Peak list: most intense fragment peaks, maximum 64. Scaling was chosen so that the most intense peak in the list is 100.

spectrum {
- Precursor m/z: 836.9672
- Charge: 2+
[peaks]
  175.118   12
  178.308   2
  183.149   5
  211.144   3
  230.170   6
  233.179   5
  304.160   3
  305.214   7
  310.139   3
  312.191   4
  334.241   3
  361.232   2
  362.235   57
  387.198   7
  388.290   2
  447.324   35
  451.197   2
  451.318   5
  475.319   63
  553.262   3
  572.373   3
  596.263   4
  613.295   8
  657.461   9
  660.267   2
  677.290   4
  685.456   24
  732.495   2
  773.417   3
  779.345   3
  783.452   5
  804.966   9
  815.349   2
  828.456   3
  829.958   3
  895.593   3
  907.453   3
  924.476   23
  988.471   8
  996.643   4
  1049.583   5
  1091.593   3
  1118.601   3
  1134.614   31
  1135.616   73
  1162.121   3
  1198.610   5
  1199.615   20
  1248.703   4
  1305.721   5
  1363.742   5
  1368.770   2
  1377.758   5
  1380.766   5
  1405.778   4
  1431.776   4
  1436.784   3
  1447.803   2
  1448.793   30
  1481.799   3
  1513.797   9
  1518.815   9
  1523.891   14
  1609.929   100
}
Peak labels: 175.118 y1 | 304.160 y2 | 305.214 intact tag | 312.191 PIT internal | 334.241 a1 | 362.235 b1 | 387.198 y3-64 | 447.324 a2 | 451.197 y3 | 475.319 b2 | 572.373 b3 | 613.295 y5-64 | 657.461 a4 | 660.267 y5-17 | 677.290 y5 | 685.456 b4 | 804.966 precursor-64^2 | 828.456 precursor-17^2 | 895.593 b6 | 924.476 y8-64 | 988.471 y8 | 996.643 b7 | 1134.614 y10-64 | 1198.610 y10
Top candidate: (+304.21)-GIPIPITPEM(+15.99)ER [0.99]
PTMs: a TMTpro tag on the N-terminus and oxidation on M10
Molecular formula: C68[13C]7H126N16[15N]2O22S
Mass error: +0.5 ppm
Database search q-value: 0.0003
Protein match: Nebulin (Neb, A0A571BF58)
Location: 7075-7086
Organism: Mus musculus
Order not fixed by the main ion series: P5-I6, P8-E9

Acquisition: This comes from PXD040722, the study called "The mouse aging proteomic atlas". Sample source (organism): Mus musculus. Conditions of this sample: strain: C57BL/6J; genotype: wild type; mixed in run: ages 6, 15, 24 and 30 months. Enzyme used for proteolysis: trypsin. MS/MS acquired on Orbitrap Fusion Lumos.